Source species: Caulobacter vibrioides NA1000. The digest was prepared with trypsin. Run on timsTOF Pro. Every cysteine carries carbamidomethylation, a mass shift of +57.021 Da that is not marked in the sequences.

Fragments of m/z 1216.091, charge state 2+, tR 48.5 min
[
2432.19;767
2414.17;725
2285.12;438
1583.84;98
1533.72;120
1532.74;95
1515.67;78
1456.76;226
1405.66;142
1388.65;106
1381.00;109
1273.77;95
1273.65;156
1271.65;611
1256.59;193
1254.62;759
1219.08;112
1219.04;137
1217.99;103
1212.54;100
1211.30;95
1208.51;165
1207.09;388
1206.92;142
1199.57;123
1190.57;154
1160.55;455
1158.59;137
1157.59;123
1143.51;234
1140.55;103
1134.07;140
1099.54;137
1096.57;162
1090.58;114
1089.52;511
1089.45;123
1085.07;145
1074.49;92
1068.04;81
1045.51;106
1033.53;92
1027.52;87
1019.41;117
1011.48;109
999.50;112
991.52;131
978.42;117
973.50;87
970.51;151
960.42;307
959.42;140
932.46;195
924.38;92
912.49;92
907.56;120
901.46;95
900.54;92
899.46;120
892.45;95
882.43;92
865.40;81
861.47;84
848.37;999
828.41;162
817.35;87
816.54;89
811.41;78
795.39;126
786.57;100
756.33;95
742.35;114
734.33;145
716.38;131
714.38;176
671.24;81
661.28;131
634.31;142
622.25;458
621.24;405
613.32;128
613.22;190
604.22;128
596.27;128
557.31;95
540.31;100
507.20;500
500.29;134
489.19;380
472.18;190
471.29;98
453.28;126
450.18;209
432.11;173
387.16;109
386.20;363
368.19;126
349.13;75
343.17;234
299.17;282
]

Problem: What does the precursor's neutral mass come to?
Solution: (m/z − 1.00728) × 2 = 2430.167 Da.

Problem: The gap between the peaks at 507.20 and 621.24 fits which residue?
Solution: The distance between the peaks is 114.04, which fits the residue mass of asparagine (N), 114.04.

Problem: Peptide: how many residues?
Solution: Peptide length = 24 residues.

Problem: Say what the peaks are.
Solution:
299.17	b3
349.13	y3
368.19	b4-H2O
386.20	b4
387.16	int(NGTN)
450.18	y4
489.19	y5-H2O
507.20	y5
604.22	y6-NH3
613.32	b6
621.24	y6
714.38	b7
734.33	y7
811.41	b8-NH3
828.41	b8
848.37	y8
882.43	b9-NH3
899.46	b9
959.42	y9-NH3
1027.52	b11
1089.52	y10
1140.55	b12-H2O
1143.51	y11-NH3
1160.55	y11
1207.09	prec-H2O(2+)
1254.62	b13-NH3
1256.59	y12-NH3
1271.65	b13
1273.65	y12
1532.74	y15
1583.84	b16

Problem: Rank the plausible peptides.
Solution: ALNSINTNAGAMIALQNLNGTNSE [very high, 99%]

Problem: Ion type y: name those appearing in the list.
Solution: y3, y4, y5, y6, y7, y8, y10, y11, y12 and y15.

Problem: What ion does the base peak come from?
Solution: You are looking at y8 at m/z 848.37, which corresponds to the last 8 residues (NLNGTNSE), charge 1+.